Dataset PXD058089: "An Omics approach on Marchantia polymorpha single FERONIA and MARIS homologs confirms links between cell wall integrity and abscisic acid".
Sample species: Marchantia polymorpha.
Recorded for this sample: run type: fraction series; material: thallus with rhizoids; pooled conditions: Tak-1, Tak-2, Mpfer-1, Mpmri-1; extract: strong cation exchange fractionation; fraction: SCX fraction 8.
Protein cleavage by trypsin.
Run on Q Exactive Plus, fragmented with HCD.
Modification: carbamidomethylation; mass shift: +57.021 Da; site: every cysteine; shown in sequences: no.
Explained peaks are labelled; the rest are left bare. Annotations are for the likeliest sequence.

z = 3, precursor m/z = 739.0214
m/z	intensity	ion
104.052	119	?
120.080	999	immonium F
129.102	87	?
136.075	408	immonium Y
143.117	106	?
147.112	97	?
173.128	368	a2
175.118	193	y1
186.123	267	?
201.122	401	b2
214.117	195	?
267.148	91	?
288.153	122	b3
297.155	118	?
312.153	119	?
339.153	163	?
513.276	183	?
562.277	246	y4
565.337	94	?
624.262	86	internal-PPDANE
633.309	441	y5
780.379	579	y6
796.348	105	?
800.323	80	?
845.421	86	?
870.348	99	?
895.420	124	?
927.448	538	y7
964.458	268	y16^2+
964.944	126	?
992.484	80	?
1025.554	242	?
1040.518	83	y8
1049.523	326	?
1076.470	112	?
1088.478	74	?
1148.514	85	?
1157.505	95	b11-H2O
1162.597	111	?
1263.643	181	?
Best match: SLSPPDANEYTLFFANCLR (90%)
Mods: only the fixed ones
Chemical formula: C99H147N25O31S
Theoretical neutral mass: 2214.0416 Da
Share of listed intensity explained: 58%
Measured neutral mass: 2214.042 Da
Order not fixed by the main ion series: S1-L2, P4-T11, N16-L18